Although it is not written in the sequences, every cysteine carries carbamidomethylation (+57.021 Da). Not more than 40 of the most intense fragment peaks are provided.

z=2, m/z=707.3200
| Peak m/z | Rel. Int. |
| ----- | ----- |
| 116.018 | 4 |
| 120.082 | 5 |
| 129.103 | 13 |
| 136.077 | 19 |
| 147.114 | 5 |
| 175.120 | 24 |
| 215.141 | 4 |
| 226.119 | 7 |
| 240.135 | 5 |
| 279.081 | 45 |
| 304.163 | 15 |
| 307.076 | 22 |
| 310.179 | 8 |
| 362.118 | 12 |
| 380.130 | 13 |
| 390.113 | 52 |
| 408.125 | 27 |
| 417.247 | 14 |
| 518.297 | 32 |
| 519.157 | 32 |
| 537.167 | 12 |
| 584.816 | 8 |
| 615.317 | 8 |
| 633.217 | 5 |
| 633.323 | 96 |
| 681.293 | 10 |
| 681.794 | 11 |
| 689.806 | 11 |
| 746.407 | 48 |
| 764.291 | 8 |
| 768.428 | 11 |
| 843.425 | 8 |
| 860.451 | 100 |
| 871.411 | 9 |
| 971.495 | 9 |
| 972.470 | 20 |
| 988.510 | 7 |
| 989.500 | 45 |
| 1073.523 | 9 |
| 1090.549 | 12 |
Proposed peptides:
1. CYTQ(deam)NIDTLER - 0.90
Mods: deamidation on Q4 | Monoisotopic mass: 1412.6242 Da | Error: +0.9 ppm | Matched intensity: 59% | From protein: NAD-dependent protein deacetylase sirtuin-2 (SIRT2, Q8IXJ6) | Organism: Homo sapiens | Stretches of unproven order: C1-Y2
Interpreted peaks:
- imm. Y, 136.077
- y1, 175.120
- int. TL, 215.141
- y2, 304.163
- y3, 417.247
- y4, 518.297
- b4-NH3, 537.167
- y5-H2O, 615.317
- y5, 633.323
- y6, 746.407
- b6-NH3, 764.291
- y7-NH3, 843.425
- y7, 860.451
- y8-NH3, 972.470
- y8, 989.500
- y9-NH3, 1073.523
- y9, 1090.549

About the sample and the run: Sample source (organism): Homo sapiens. Proteins were cut into peptides with trypsin. Spectra were acquired by HCD fragmentation.